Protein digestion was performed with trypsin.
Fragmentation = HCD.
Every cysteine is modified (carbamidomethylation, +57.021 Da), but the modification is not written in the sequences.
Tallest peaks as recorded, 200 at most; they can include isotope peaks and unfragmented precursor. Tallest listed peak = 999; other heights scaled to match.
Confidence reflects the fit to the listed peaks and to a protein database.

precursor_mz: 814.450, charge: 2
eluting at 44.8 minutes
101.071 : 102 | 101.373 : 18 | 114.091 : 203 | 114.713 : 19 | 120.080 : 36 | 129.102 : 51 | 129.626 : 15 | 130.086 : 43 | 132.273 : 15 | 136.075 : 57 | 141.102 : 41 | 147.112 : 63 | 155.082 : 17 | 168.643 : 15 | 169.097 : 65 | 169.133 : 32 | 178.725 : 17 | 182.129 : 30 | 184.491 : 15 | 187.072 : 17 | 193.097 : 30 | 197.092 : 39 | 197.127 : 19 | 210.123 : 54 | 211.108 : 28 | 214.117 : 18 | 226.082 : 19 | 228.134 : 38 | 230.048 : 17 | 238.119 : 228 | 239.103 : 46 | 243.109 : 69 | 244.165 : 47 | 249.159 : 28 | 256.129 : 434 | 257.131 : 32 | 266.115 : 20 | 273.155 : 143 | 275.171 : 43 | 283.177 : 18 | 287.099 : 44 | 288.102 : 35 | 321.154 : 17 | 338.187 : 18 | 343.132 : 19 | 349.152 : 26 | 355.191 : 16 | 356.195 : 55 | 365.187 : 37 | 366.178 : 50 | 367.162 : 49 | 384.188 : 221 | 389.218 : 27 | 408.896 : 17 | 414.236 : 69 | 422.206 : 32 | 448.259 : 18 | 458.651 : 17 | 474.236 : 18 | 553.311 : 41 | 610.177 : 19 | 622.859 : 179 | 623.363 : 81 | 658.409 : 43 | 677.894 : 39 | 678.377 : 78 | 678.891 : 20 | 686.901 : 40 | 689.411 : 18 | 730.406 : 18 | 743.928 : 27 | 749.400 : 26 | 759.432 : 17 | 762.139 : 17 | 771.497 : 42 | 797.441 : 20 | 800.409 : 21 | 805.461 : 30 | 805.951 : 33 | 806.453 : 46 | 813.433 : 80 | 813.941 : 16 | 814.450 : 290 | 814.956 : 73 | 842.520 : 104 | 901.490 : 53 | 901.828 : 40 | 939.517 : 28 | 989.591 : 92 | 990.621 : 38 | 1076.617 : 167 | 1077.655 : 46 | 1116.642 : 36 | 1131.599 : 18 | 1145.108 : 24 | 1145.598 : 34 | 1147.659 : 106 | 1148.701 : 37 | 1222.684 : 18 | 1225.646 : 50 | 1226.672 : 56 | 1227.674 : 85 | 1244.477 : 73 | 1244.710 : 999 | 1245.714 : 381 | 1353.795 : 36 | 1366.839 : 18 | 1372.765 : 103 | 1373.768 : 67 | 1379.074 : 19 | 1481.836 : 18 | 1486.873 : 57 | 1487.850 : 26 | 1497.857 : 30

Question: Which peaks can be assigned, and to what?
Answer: y1 = 147.112 | y3 = 275.171 | y4 = 389.218 | y8 = 842.520 | y9 = 989.591 | y10 = 1076.617 | y11 = 1147.659 | y12 = 1244.710 | y12^2 = 622.859 | y13 = 1372.765 | b2 = 256.129 | b3 = 384.188 | y1-H2O = 129.102 | y1-NH3 = 130.086 | y12-NH3 = 1227.674 | y13-NH3^2 = 678.377 | b2-H2O = 238.119 | b2-NH3 = 239.103 | b3-H2O = 366.178 | b3-NH3 = 367.162 | a1 = 114.091 | a2 = 228.134 | a3 = 356.195 | precursor^2 = 814.450 | internal PA-CO = 141.102 | internal PA = 169.097 | internal NQ = 243.109 | internal PASFA = 474.236 | immonium Q = 101.071 | immonium F = 120.080 | b2 M+1 = 257.131 | y12^2 M+1 = 623.363 | precursor^2 M+1 = 814.956 | y12 M+1 = 1245.714 | y13 M+1 = 1373.768

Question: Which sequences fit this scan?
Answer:
1. (ac)-VNQPASFAIRLNGAK | 99%